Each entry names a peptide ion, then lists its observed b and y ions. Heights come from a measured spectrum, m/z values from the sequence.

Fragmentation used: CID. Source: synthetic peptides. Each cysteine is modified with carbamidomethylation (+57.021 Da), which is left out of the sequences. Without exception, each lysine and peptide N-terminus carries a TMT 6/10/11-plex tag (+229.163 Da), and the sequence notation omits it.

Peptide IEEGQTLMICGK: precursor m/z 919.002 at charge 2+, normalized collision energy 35
343.254=26 b1 | 376.276=15 y1 | 433.297=34 y2
472.297=53 b2 | 593.328=100 y3 | 601.339=60 b3
658.361=20 b4 | 706.412=76 y4 | 747.878=1 y11^2
786.419=56 b5 | 837.452=91 y5 | 887.467=55 b6
950.536=54 y6 | 1000.551=66 b7 | 1051.584=57 y7
1131.592=87 b8 | 1179.643=16 y8 | 1236.664=82 y9
1244.676=61 b9 | 1365.707=41 y10 | 1404.706=19 b10
1461.728=8 b11 | 1494.749=50 y11

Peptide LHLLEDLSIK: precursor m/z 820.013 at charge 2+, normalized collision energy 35
343.254=29 b1 | 376.276=37 y1 | 402.755=2 y5^2
418.266=5 b5^2 | 467.276=15 y6^2 | 475.779=3 b6^2
480.313=39 b2 | 489.360=22 y2 | 523.818=2 y7^2
532.321=3 b7^2 | 576.392=41 y3 | 580.360=3 y8^2
593.397=42 b3 | 632.379=2 b9^2 | 648.890=24 y9^2
689.476=100 y4 | 706.481=37 b4 | 804.503=53 y5
835.524=22 b5 | 933.545=39 y6 | 950.551=81 b6
1046.630=56 y7 | 1063.635=22 b7 | 1150.667=15 b8
1159.714=32 y8 | 1263.751=8 b9 | 1296.772=29 y9

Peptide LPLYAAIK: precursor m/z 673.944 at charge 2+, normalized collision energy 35
316.221=2 y4^2 | 343.254=44 b1 | 376.276=15 y1
440.307=2 b2 | 489.360=11 y2 | 502.821=3 y7^2
553.391=6 b3 | 560.397=12 y3 | 631.434=14 y4
716.454=7 b4 | 787.492=7 b5 | 794.497=11 y5
858.529=7 b6 | 907.581=3 y6 | 971.613=7 b7
1004.634=100 y7

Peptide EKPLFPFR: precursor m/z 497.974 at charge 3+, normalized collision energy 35
175.119=15 y1 | 359.213=40 b1 | 407.265=3 b3^2
419.240=5 y3 | 463.807=31 b4^2 | 537.342=100 b5^2
566.309=4 y4 | 567.355=23 y7^2 | 585.868=14 b6^2
659.402=61 b7^2 | 679.393=1 y5 | 716.471=2 b2
776.445=16 y6 | 1073.676=2 b5

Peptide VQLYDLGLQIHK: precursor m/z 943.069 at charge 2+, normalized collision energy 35
329.239=10 b1 | 376.276=74 y1 | 457.297=17 b2
513.335=38 y2 | 519.337=2 y7^2 | 570.381=17 b3
576.851=12 y8^2 | 626.419=14 y3 | 658.382=14 y9^2
714.924=7 y10^2 | 733.445=26 b4 | 754.477=24 y4
755.435=17 b11^2 | 778.954=24 y11^2 | 848.472=100 b5
867.561=17 y5 | 924.583=98 y6 | 961.556=21 b6
1018.577=14 b7 | 1037.667=69 y7 | 1131.661=29 b8
1152.694=17 y8 | 1259.720=26 b9 | 1315.757=7 y9
1372.804=21 b10 | 1428.841=10 y10 | 1509.863=12 b11

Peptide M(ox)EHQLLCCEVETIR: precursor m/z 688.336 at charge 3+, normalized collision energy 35
288.203=3 y2 | 322.157=8 b3^2 | 373.706=3 y6^2
377.206=3 b1 | 386.186=87 b4^2 | 389.251=15 y3
442.729=100 b5^2 | 453.721=5 y7^2 | 499.271=51 b6^2
506.248=5 b2 | 518.293=15 y4 | 533.736=23 y8^2
579.286=33 b7^2 | 617.362=15 y5 | 643.307=28 b3
646.820=13 y10^2 | 659.301=8 b8^2 | 723.823=15 b9^2
746.404=13 y6 | 771.366=5 b4 | 773.357=13 b10^2
837.878=5 b11^2 | 884.450=8 b5 | 888.402=5 b12^2
906.435=28 y7 | 997.534=5 b6 | 1066.466=36 y8
1179.550=18 y9 | 1292.634=5 y10

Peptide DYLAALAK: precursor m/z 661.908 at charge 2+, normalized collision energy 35
345.197=54 b1 | 376.276=55 y1 | 447.313=86 y2
508.260=67 b2 | 560.397=63 y3 | 621.345=92 b3
631.434=85 y4 | 692.382=76 b4 | 702.471=100 y5
763.419=81 b5 | 815.555=48 y6 | 876.503=62 b6
947.540=37 b7 | 978.619=47 y7

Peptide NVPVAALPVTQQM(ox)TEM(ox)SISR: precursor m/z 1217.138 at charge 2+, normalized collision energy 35
344.213=9 b1 | 443.282=55 b2 | 639.403=18 b4
710.440=27 b5 | 781.477=55 b6 | 894.561=100 b7
1090.682=18 b9 | 1539.714=64 y13 | 1652.798=18 y14
1794.872=9 y16 | 1990.994=27 y18

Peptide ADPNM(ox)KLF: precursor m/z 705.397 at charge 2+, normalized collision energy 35
301.207=9 b1 | 416.234=100 b2 | 566.315=7 b6^2
622.857=17 b7^2 | 627.330=10 b4 | 636.428=2 y3
994.559=64 y6 | 1109.586=3 y7

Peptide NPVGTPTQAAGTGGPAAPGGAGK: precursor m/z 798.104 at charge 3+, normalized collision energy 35
344.213=4 b1 | 358.219=6 y6^2 | 376.276=6 y1
393.737=3 y7^2 | 433.297=3 y2 | 441.266=1 b2
477.782=7 y9^2 | 504.334=2 y3 | 506.293=5 y10^2
534.804=1 y11^2 | 540.334=7 b3 | 561.356=4 y4
585.327=2 y12^2 | 597.356=2 b4 | 613.838=2 y13^2
618.377=3 y5 | 649.357=4 y14^2 | 684.875=2 y15^2
698.403=13 b5 | 715.430=100 y6 | 748.905=34 y16^2
786.467=15 y7 | 896.504=3 b7 | 954.557=9 y9
976.524=1 y21^2 | 1011.578=4 y10 | 1024.562=4 b8
1025.050=1 y22^2 | 1068.600=3 y11 | 1095.600=4 b9
1166.637=8 b10 | 1223.658=2 b11 | 1226.669=2 y13
1324.706=2 b12 | 1381.727=2 b13 | 1438.749=6 b14
1677.876=1 b17

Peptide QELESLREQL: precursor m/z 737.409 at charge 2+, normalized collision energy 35
329.698=5 y5^2 | 358.229=34 b1 | 487.271=67 b2
494.277=1 y8^2 | 543.311=32 b7^2 | 545.304=16 y4
558.798=3 y9^2 | 600.355=38 b3 | 607.833=34 b8^2
658.388=46 y5 | 671.862=92 b9^2 | 729.398=100 b4
745.420=54 y6 | 816.430=32 b5 | 874.463=30 y7
929.514=27 b6 | 987.547=57 y8 | 1085.615=3 b7
1116.589=37 y9 | 1214.658=3 b8